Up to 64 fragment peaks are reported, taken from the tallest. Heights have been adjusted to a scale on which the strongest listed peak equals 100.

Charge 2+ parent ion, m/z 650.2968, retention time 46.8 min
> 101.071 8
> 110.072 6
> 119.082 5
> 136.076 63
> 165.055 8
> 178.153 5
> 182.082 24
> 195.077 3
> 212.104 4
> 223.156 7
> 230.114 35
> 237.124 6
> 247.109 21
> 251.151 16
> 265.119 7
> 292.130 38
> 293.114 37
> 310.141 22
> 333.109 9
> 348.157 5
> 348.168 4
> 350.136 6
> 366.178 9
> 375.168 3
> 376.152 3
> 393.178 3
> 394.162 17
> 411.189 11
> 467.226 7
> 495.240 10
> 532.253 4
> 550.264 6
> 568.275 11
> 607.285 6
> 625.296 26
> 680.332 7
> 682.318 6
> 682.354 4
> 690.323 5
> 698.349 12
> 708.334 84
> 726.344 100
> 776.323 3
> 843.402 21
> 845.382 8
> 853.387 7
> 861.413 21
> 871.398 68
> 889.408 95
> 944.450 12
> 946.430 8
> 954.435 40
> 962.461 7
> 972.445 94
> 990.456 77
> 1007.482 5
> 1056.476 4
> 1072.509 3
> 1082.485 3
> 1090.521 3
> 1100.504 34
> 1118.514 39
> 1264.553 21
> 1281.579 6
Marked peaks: 101.071 = imm Q; 110.072 = imm H; 136.076 = imm Y; 182.082 = y(1); 212.104 = int(TQ-H2O); 223.156 = a(2); 230.114 = int(TQ); 237.124 = int(TY-CO); 247.109 = int(TY-H2O); 251.151 = b(2); 265.119 = int(TY); 292.130 = y(2)-H2O; 293.114 = y(2)-NH3; 310.141 = y(2); 348.168 = b(3)-H2O; 366.178 = b(3); 393.178 = y(3)-H2O; 394.162 = y(3)-NH3; 411.189 = y(3); 467.226 = b(4); 550.264 = b(5)-H2O; 568.275 = b(5); 607.285 = b(6)-H2O; 625.296 = b(6); 698.349 = a(7); 708.334 = b(7)-H2O; 726.344 = b(7); 861.413 = a(8); 871.398 = b(8)-H2O; 889.408 = b(8); 962.461 = a(9); 972.445 = b(9)-H2O; 990.456 = b(9); 1090.521 = a(10); 1100.504 = b(10)-H2O; 1118.514 = b(10)
Suggested sequence: HLDTTGTYTQY
Est. probability: 99%
Modified residues: none
Error: +0.9 ppm
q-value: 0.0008
Protein's organism: Homo sapiens
Measured neutral mass: 1298.579 Da
Order not shown by the fragments: H1-L2

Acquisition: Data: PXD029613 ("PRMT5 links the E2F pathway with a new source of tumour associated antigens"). Species sampled: Homo sapiens. Sample conditions: strain: HCT116; material: colon cancer cells. The workflow contained no protease digestion step. The mass spectrometer was Orbitrap Fusion Lumos.